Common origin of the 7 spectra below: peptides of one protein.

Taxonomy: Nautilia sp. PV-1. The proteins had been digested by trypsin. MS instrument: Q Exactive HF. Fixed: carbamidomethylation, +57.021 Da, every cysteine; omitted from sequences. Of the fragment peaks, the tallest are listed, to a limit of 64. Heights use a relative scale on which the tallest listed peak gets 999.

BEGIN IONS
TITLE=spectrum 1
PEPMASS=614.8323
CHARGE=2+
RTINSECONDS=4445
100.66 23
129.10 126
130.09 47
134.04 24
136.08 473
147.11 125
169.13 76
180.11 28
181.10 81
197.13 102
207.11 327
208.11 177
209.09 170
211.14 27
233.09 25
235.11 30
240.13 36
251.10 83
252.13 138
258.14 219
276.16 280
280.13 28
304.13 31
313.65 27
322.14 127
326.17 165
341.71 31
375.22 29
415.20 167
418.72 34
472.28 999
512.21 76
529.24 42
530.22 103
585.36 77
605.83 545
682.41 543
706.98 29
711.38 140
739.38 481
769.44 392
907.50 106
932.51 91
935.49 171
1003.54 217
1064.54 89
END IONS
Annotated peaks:
129.10	y1-H2O
130.09	y1-NH3
136.08	imm. Y
147.11	y1
169.13	PV-CO internal
197.13	PV internal
207.11	AY-CO internal
208.11	b2-H2O
209.09	b2-NH3
211.14	PL internal
233.09	YS-H2O internal
235.11	AY internal
251.10	YS internal
258.14	y2-H2O
276.16	y2
280.13	b3-NH3
304.13	AYS-H2O internal
322.14	AYS internal
326.17	PVE internal
341.71	y6++
375.22	y3
472.28	y4
529.24	b5-H2O
530.22	b5-NH3
585.36	y5
605.83	precursor-H2O++
682.41	y6
739.38	b7-H2O
769.44	y7
932.51	y8
935.49	b9-H2O
1003.54	y9
1064.54	b10-H2O
Putative peptide: QPAYSPLPVEK, 99%

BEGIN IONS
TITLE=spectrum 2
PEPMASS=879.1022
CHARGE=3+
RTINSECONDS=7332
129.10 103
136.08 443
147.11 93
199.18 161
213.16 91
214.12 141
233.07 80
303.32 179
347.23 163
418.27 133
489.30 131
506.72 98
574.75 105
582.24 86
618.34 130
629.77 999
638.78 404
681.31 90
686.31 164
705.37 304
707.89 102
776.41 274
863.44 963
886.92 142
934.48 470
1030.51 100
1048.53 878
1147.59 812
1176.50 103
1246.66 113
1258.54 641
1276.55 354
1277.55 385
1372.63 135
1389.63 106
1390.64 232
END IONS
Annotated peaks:
129.10	y1-H2O
136.08	imm. Y
147.11	y1
199.18	a2
213.16	IV internal
214.12	VN internal
347.23	y3
418.27	y4
489.30	y5
506.72	b9++
618.34	y6
629.77	b11-H2O++
638.78	b11++
686.31	b12-H2O++
705.37	y7
776.41	y8
863.44	y9
886.92	b16++
934.48	y10
1030.51	y11-H2O
1048.53	y11
1147.59	y12
1246.66	y13
1258.54	b11-H2O
1276.55	b11
1277.55	b11 isotope
1389.63	b12
Putative peptide: ILEEHGAM(ox)DYTIVVNASASEAASLK, 99%

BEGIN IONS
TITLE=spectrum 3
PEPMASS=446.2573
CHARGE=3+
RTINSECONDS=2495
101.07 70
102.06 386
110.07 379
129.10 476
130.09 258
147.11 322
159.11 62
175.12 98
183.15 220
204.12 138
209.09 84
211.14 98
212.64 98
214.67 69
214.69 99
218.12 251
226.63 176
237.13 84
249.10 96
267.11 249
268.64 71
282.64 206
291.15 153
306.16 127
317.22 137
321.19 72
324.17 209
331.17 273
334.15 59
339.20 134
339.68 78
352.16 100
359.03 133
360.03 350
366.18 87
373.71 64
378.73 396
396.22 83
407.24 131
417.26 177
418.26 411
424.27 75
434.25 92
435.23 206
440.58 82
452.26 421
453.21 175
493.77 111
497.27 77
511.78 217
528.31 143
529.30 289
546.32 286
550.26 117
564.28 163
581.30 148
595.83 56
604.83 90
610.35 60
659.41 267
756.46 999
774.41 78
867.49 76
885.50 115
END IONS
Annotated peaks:
101.07	imm. Q
102.06	imm. E
110.07	imm. H
129.10	y1-H2O
130.09	y1-NH3
147.11	y1
159.11	y3++
183.15	PL-CO internal
211.14	PL internal
218.12	b4-NH3++
226.63	b4++
237.13	VH internal
249.10	HE-H2O internal
267.11	HE internal
282.64	b5-NH3++
291.15	b5++
306.16	SVH-H2O internal
317.22	y3
324.17	SVH internal
331.17	b6-NH3++
339.20	PLQ internal
339.68	b6++
366.18	VHE internal
378.73	y7++
396.22	b7++
418.26	y4
424.27	a4
434.25	b4-H2O
435.23	b4-NH3
440.58	precursor-NH3+++
452.26	b4
453.21	SVHE internal
497.27	PLQTG internal
511.78	y9++
528.31	y5-H2O
529.30	y5-NH3
546.32	y5
564.28	b5-NH3
581.30	b5
595.83	b11++
604.83	y11++
610.35	PLQTGL internal
659.41	y6
756.46	y7
774.41	b7-NH3
867.49	y8-H2O
885.50	y8
Putative peptide: KSVHEPLQTGLK, 99%

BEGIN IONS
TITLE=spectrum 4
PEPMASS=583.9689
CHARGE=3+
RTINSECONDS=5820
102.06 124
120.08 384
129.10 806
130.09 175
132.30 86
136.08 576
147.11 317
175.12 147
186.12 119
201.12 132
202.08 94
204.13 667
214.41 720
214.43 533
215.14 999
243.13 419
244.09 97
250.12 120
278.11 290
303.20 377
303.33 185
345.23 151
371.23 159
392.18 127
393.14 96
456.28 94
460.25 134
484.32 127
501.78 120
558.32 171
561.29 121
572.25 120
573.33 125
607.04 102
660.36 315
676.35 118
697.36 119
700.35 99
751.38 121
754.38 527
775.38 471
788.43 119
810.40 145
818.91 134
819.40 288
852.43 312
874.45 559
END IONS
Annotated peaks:
102.06	imm. E
129.10	y1-H2O
130.09	y1-NH3
136.08	imm. Y
147.11	y1
186.12	y2-H2O
204.13	y2
215.14	a2
243.13	b2
244.09	EN internal
250.12	NY-CO internal
278.11	NY internal
303.20	y3
392.18	YDL internal
393.14	NYD internal
456.28	DLKV internal
501.78	y9++
558.32	y10++
561.29	y5
660.36	y6
697.36	y12++
754.38	y13++
775.38	y7
810.40	y14-NH3++
818.91	y14++
874.45	y8
Putative peptide: IENYDLKVDVEEVGK, 99%

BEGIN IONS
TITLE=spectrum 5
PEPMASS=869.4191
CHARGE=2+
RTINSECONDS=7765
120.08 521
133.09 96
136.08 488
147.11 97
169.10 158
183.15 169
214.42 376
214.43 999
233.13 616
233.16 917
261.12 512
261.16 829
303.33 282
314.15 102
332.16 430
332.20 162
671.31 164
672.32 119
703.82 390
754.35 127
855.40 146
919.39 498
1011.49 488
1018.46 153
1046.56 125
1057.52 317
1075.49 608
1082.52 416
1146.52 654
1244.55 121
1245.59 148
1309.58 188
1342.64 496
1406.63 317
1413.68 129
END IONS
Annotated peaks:
120.08	imm. F
136.08	imm. Y
169.10	AP internal
233.13	PY-CO internal
233.16	a2
261.12	PY internal
261.16	b2
332.16	APY internal
332.20	b3
671.31	y5
703.82	y12++
754.35	y6-CH4SO
855.40	y7-CH4SO
919.39	y7
1018.46	y8
1075.49	y9
1082.52	y10-CH4SO
1146.52	y10
1245.59	y11-CH4SO
1309.58	y11
1342.64	y12-CH4SO
1406.63	y12
1413.68	y13-CH4SO
Putative peptide: FLAPYAGVTM(ox)GEYFR, 99%

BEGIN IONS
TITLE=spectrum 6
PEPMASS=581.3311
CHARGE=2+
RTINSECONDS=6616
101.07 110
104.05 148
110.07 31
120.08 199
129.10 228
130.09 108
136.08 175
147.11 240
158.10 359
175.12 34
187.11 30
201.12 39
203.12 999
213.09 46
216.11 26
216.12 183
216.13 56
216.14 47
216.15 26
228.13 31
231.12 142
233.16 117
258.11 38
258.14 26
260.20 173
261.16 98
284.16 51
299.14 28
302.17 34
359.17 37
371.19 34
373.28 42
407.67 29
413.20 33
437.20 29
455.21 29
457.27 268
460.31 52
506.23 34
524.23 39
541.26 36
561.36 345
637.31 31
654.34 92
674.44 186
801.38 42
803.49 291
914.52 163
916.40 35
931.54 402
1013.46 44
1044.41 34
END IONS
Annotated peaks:
101.07	imm. Q
104.05	imm. M
129.10	y1-H2O
130.09	y1-NH3
147.11	y1
201.12	SI internal
203.12	a2
228.13	VQ internal
231.12	b2
258.11	QE internal
260.20	y2
284.16	ITS-H2O internal
302.17	ITS internal
359.17	b3
371.19	QEI internal
373.28	y3
457.27	y8-H2O++
460.31	y4
561.36	y5
674.44	y6
803.49	y7
914.52	y8-NH3
931.54	y8
Putative peptide: MVQEITSIIK, 99%

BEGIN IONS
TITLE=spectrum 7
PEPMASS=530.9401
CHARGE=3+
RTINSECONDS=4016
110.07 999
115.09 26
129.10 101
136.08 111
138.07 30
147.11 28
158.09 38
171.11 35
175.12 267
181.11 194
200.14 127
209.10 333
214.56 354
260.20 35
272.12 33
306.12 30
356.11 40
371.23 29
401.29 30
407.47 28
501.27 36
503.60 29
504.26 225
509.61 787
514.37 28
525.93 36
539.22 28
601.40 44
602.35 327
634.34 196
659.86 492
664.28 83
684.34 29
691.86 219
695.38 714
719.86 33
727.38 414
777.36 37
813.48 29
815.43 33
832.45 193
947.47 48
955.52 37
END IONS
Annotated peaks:
110.07	imm. H
136.08	imm. Y
158.09	y1-NH3
175.12	y1
181.11	a2
209.10	b2
306.12	b3-H2O
401.29	y3
509.61	precursor-CH4SO+++
514.37	y4
539.22	b9++
601.40	y5
602.35	y10-CH4SO++
634.34	y10++
659.86	y11-CH4SO++
691.86	y11++
695.38	y12-CH4SO++
727.38	y12++
813.48	y7-CH4SO
Putative peptide: HADAYREM(ox)SLLLR, 99%

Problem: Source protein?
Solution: ATP synthase subunit alpha (atpA, B9L7Y5, Nautilia profundicola).

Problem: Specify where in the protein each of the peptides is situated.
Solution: MVQEITSIIK (1-10), IENYDLKVDVEEVGK (13-27), KSVHEPLQTGLK (137-148), ILEEHGAMDYTIVVNASASEAASLK (208-232), FLAPYAGVTMGEYFR (233-247), HADAYREMSLLLR (263-275), QPAYSPLPVEK (419-429).

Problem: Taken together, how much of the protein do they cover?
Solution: They account for 101 of the protein's 499 residues (20%).